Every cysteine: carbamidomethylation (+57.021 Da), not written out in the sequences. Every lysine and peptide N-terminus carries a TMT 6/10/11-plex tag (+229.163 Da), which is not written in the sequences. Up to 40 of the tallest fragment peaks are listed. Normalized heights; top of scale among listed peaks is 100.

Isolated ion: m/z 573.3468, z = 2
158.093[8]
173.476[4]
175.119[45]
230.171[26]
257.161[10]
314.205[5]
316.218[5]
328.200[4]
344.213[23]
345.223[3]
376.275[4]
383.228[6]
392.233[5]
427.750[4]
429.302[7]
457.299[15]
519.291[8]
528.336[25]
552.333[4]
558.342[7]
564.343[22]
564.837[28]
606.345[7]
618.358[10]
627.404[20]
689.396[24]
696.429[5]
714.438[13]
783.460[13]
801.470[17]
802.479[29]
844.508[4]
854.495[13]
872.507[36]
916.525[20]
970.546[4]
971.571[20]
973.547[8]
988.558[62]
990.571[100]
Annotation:
mz,ion
175.12,y1 +R
345.22,y3 +AV
519.29,y5 +SS
618.36,y6 +V
689.40,y7 +A
802.48,y8 +L
344.21,b1 +N
457.30,b2 +L
528.34,b3 +A
627.40,b4 +V
714.44,b5 +S
801.47,b6 +S
872.51,b7 +A
971.57,b8 +V
158.09,y1-NH3
257.16,y2-NH3
328.20,y3-NH3
696.43,b5-H2O
783.46,b6-H2O
854.50,b7-H2O
316.22,a1
429.30,a2
844.51,a7
564.34,precursor-H2O++
564.84,precursor-NH3++
230.17,intact tag
Top hit: NLAVSSAVR, very high
Precursor mass error: +2.0 ppm; Bond coverage: 8 of 8; Protein: Uncharacterized protein (CHLRE_01g050700v5, A0A2K3E810); Taxon: Chlamydomonas reinhardtii; Order not fixed by the main ion series: none

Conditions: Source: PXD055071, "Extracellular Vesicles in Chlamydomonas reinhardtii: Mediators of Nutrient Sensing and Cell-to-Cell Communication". Taxonomy: Chlamydomonas reinhardtii. The sample: material: extracellular vesicles from culture medium. Enzyme: trypsin. Recorded with HCD fragmentation (instrument: Orbitrap Fusion).